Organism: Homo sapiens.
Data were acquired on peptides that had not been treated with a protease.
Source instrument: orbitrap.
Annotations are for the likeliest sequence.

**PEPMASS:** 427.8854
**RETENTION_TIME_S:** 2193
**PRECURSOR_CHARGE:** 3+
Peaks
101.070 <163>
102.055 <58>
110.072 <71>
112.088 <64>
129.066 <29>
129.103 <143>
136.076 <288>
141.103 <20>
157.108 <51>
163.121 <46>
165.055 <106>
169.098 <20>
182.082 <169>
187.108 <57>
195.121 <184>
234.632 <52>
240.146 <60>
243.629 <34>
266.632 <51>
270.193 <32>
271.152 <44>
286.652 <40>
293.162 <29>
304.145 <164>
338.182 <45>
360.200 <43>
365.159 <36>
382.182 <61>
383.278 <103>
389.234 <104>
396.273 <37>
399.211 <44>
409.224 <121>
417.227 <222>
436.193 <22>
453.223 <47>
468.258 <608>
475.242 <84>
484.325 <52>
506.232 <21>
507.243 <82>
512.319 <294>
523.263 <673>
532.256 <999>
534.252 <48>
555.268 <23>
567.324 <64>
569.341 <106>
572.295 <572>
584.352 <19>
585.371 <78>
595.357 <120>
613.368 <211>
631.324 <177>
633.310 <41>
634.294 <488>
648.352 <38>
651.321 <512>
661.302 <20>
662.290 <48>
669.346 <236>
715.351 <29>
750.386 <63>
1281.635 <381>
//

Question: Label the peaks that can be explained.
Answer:
y(1)	182.08
y(3)	409.22
y(4)	523.26
y(5)	651.32
y(6)	750.39
b(2)	304.15
b(3)	417.23
b(4)	532.26
b(4) 2+	266.63
b(5)	631.32
y(4)-NH3	506.23
y(5)-NH3	634.29
b(2)-CH4SO	240.15
b(4)-CH4SO	468.26
b(5)-CH4SO	567.32
a(3)	389.23
precursor	1281.64
int NR	271.15
int QNR	399.21
Q immonium	101.07
R-NH3 immonium	112.09
Y immonium	136.08

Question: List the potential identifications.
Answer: RM[Oxidation]IDVQNRAY [0.99]
Likely interfering peptide: RIIETPPHRY, charge 3, m/z 427.91; its peaks: b(2) 270.19, y(2) 338.18, b(3) 383.28, y(3) 475.24, b(4) 512.32, y(4) 572.30, b(5) 613.37, y(5) 669.35